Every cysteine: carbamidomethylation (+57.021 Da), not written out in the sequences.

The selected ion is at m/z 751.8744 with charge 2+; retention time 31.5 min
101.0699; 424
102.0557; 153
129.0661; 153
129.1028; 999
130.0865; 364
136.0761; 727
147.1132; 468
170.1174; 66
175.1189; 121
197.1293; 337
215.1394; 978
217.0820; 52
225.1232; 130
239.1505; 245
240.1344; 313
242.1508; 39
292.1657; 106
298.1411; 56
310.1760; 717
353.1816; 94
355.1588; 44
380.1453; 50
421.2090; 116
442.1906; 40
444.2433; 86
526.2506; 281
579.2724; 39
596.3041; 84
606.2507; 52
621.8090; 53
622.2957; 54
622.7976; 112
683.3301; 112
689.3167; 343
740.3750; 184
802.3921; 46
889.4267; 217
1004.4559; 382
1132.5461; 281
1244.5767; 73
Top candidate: EIQKDSIYSEYK [very high]
Formula: C67H103N15O24
Backbone bonds with an ion: 8 of 11
Protein match: Transcription termination/antitermination protein NusA (nusA, A0AA87TFX8)
Precursor neutral mass: 1501.734 Da
Explained peaks: {"imm. Q": 101.0699, "a1": 102.0557, "y1-H2O": 129.1028, "y1-NH3": 130.0865, "imm. Y": 136.0761, "y1": 147.1132, "a2": 215.1394, "internal SE": 217.0820, "b2-H2O": 225.1232, "internal IQ": 242.1508, "y2-H2O": 292.1657, "y2": 310.1760, "b3-H2O": 353.1816, "internal YSE": 380.1453, "y3-H2O": 421.2090, "internal KDSI": 444.2433, "y4": 526.2506, "b5-H2O": 596.3041, "y10-H2O++": 621.8090, "y10-NH3++": 622.2957, "b6-H2O": 683.3301, "y5": 689.3167, "y6": 802.3921, "y7": 889.4267, "y8": 1004.4559, "y9": 1132.5461}

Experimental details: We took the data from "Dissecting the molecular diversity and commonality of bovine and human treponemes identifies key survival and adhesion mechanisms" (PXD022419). The sample: material: cell pellet. The sample was digested using trypsin. MS instrument: Q Exactive.